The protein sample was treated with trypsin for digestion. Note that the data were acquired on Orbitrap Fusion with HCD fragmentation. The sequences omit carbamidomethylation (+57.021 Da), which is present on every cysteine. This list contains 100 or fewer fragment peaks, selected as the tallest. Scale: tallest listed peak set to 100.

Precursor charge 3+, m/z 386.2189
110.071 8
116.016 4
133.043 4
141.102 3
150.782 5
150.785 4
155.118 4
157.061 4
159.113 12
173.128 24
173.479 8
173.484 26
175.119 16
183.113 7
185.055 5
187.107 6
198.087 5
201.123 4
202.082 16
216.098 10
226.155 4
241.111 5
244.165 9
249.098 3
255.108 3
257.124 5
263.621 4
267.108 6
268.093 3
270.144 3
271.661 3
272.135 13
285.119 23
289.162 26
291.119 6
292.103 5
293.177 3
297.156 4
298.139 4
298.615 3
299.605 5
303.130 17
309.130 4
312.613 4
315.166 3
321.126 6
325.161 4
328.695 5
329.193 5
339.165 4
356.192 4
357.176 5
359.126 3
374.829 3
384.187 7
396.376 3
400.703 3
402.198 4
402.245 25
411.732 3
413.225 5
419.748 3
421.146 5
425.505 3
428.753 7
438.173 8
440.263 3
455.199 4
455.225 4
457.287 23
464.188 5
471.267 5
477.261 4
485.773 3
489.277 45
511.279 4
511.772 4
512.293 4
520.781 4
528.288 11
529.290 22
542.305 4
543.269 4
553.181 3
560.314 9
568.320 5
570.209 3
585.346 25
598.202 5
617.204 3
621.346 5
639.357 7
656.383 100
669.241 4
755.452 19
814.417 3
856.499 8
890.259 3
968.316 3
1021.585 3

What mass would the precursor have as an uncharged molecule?
Multiplying (m/z − 1.00728) by 3 gives a neutral mass of 1155.635 Da.

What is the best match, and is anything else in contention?
VSNTVAQGRPK (high, 99%)

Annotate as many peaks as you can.
244.17 -> y2 | 457.29 -> y4 | 585.35 -> y5 | 293.18 -> y5 2+ | 656.38 -> y6 | 328.70 -> y6 2+ | 755.45 -> y7 | 856.50 -> y8 | 428.75 -> y8 2+ | 485.77 -> y9 2+ | 529.29 -> y10 2+ | 187.11 -> b2 | 402.20 -> b4 | 226.16 -> y2-H2O | 440.26 -> y4-NH3 | 568.32 -> y5-NH3 | 639.36 -> y6-NH3 | 419.75 -> y8-H2O 2+ | 477.26 -> y9-NH3 2+ | 520.78 -> y10-NH3 2+ | 384.19 -> b4-H2O | 159.11 -> a2 | 257.12 -> internal AQG | 285.12 -> internal SNT-H2O | 297.16 -> internal NTV-H2O | 303.13 -> internal SNT | 315.17 -> internal NTV | 356.19 -> internal VAQG | 413.23 -> internal AQGR